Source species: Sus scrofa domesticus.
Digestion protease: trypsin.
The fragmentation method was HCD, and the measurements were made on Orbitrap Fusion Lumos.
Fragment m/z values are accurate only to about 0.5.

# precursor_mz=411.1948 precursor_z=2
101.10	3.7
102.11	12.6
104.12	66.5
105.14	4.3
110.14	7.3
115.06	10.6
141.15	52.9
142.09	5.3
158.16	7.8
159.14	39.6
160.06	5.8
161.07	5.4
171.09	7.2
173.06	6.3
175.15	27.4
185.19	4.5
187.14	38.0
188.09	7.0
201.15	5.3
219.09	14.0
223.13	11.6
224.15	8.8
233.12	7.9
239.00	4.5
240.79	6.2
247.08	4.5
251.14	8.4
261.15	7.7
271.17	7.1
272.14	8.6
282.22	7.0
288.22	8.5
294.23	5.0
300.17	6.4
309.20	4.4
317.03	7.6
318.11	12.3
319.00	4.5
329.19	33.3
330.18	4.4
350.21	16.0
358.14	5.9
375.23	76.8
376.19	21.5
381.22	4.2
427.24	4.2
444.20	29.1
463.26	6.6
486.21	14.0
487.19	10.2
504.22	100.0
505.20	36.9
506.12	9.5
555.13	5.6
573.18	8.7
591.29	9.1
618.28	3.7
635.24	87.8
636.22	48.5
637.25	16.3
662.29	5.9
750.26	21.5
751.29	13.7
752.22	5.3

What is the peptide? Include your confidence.
ADMESLR
Confidence: confident, 99%

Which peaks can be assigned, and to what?
Imm-M (104.12) | y1-NH3 (158.16) | a2 (159.14) | y1 (175.15) | b2 (187.14) | y2-NH3 (271.17) | y2 (288.22) | b3-H2O (300.17) | b3 (318.11) | y3-NH3 (358.14) | y3 (375.23) | y3 isotope (376.19) | y4-H2O (486.21) | y4 (504.22) | y4 isotope (505.20) | y5-NH3 (618.28) | y5 (635.24) | y5 isotope (636.22) | y6 (750.26) | y6 isotope (751.29)